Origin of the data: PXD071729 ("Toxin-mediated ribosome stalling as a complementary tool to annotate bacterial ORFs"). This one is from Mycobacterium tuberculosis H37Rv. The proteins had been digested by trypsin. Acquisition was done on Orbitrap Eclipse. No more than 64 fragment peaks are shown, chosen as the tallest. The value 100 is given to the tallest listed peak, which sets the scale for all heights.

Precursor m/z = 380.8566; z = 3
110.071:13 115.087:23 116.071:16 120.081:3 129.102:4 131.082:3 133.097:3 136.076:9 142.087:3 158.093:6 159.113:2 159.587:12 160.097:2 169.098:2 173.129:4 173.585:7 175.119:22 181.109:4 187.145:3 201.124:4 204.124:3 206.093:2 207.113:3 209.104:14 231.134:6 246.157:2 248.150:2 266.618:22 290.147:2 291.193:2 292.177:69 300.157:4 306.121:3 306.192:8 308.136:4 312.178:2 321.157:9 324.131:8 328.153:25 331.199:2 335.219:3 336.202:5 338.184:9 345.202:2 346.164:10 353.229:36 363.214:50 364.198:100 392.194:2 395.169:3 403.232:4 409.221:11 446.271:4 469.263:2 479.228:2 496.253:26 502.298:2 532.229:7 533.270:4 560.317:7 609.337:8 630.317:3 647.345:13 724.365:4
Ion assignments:
175.119	y1
338.184	y2
409.221	y3
496.253	y4
609.337	y5
724.365	y6
209.104	b2
346.164	b3
173.585	b3^2
532.229	b5
266.618	b5^2
158.093	y1-NH3
321.157	y2-NH3
392.194	y3-NH3
479.228	y4-NH3
328.153	b3-H2O
181.109	a2
300.157	int ADL
324.131	int HAD
395.169	int AHAD
110.071	imm H
136.076	imm Y
Possible identities:
- HAHADLSAYR (confidence 99%)
Precursor error: +0.7 ppm; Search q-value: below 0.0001; Protein match: Alanine--tRNA ligase (alaS, P9WFW7); Measured neutral mass: 1139.548 Da; Residues whose order the peaks leave open: H1-A2